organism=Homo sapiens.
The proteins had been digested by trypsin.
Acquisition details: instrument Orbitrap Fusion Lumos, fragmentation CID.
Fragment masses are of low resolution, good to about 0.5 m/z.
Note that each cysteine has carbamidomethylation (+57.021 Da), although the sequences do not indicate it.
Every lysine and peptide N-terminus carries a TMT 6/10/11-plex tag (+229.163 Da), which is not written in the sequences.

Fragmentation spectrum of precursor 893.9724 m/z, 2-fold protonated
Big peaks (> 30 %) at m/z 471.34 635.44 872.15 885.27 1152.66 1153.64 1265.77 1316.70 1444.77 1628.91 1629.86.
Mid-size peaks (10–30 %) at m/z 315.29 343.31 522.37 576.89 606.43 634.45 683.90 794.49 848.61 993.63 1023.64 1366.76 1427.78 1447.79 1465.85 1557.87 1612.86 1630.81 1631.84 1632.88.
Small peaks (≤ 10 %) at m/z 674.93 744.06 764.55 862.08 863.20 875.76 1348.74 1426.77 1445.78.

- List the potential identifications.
  #1 IQYCTQEITVFR (confidence 99%)

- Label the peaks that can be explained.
  522.37 (y4) | 635.44 (y5) | 764.55 (y6) | 993.63 (y8) | 1153.64 (y9) | 1316.70 (y10) | 1444.77 (y11) | 343.31 (b1) | 471.34 (b2) | 634.45 (b3) | 794.49 (b4) | 1023.64 (b6) | 1152.66 (b7) | 1265.77 (b8) | 1366.76 (b9) | 1465.85 (b10) | 1612.86 (b11) | 1426.77 (y11-H2O) | 1427.78 (y11-NH3) | 1348.74 (b9-H2O) | 1447.79 (b10-H2O) | 315.29 (a1) | 606.43 (a3) | 885.27 (parent-H2O++) | 1445.78 (y11 13C)

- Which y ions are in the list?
  y4, y5, y6, y8, y9, y10 and y11.

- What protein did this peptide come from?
  DNA polymerase epsilon subunit 2 (POLE2, P56282), residues 405 to 416.

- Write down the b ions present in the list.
  b1, b2, b3, b4, b6, b7, b8, b9, b10 and b11.

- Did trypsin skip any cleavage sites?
  It has none.